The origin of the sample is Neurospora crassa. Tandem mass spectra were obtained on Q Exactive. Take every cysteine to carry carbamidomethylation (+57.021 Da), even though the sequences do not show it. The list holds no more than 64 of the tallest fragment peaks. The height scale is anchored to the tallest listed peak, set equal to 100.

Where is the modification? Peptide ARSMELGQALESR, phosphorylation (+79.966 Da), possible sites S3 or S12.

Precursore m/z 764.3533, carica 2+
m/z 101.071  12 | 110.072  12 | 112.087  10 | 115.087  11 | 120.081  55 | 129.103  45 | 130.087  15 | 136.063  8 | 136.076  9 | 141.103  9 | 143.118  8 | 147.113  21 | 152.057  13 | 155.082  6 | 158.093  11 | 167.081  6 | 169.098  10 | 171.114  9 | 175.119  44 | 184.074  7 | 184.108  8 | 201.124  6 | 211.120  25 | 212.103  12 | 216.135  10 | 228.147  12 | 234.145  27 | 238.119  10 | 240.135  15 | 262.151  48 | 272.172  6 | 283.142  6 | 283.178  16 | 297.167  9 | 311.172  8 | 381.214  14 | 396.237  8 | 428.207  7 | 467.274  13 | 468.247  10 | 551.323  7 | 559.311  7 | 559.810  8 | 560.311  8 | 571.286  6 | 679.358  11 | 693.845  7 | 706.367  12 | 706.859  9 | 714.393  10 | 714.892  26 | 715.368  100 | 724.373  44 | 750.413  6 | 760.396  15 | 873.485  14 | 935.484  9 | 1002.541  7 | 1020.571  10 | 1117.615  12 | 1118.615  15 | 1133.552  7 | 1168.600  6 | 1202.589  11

Judged by y2 at 262.151, y7 at 760.396 and y8 at 873.485, the fit is to S3 and not to S12. Assigned site S3: ARS(+79.97)MELGQALESR.

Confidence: 99%
Fragment ions: 715.368 (precursor-H3PO4++); 262.151 (y2); 175.119 (y1); 211.120 (b2-NH3); 760.396 (y7); 873.485 (y8); 101.071 (immonium Q); 228.147 (b2); 1202.589 (y11-H3PO4); 158.093 (y1-NH3); 112.087 (immonium R-NH3); 297.167 (b3-H3PO4); 1002.541 (y9); 1133.552 (y10); 428.207 (b4-H3PO4); 1168.600 (b11-H3PO4)